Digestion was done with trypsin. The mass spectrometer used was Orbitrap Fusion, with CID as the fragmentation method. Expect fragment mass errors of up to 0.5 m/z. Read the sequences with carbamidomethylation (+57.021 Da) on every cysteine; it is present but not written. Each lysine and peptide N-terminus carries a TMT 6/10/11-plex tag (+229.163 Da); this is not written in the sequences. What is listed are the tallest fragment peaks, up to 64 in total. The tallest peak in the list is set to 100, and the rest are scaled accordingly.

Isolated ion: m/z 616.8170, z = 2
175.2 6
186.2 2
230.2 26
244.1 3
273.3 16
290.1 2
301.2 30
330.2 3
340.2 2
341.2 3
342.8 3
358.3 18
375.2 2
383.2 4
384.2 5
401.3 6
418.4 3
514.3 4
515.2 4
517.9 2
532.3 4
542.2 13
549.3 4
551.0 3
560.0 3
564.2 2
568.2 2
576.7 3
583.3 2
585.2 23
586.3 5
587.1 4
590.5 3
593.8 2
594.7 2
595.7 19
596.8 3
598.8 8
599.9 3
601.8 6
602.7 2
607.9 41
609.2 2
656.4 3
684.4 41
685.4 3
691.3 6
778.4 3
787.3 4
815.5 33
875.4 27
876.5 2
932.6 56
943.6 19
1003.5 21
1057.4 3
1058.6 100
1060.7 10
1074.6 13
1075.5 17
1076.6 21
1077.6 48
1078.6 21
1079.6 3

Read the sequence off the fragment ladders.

The precursor ion at m/z 616.8170 carries charge 2+, so its neutral mass is 1231.619 Da.

y series, C-terminal residue first, counted from water plus a proton (19.018):
y1 175.2: +156.2 = R
y2 290.1: +114.9 = D
y3 418.4: +128.3 = Q
y4 549.3: +130.9 = M
y6 691.3: +142.0 = possibly A + A
y7 778.4: +87.1 = S
y8 875.4: +97.0 = P
y9 932.6: +57.2 = G
Difference between MH+ and the last y ion: 300.0 = A with the terminal +229.16

b-ion ladder, read starting at the N-terminus, from a single proton (1.007):
b1 301.2: +300.2 = A with the terminal +229.16
b2 358.3: +57.1 = G
b4 542.2: +183.9 = a gap that could be A + L/I, or P + S
b6 684.4: +142.2 = possibly A + A
b7 815.5: +131.1 = M
b8 943.6: +128.1 = Q
b9 1058.6: +115.0 = D
Step from the final b ion to the whole peptide (MH+ - H2O): 156.0 = R

Putting the steps together: AGPS<142.2>MQDR. This is not a full sequence.

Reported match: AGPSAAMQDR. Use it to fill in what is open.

- AA: calculated 142.074, observed 142.2
The peptide's calculated mass is 1231.618 Da.

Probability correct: 0.99
Peak labels:
- 175.2: y1
- 273.3: a1
- 290.1: y2
- 301.2: b1
- 330.2: a2
- 340.2: b2-H2O
- 358.3: b2
- 401.3: y3-NH3
- 418.4: y3
- 514.3: a4
- 532.3: y4-NH3
- 542.2: b4
- 549.3: y4
- 607.9: parent-H2O++
- 684.4: b6
- 685.4: b6 isotope
- 691.3: y6
- 778.4: y7
- 815.5: b7
- 875.4: y8
- 876.5: y8 isotope
- 932.6: y9
- 943.6: b8
- 1058.6: b9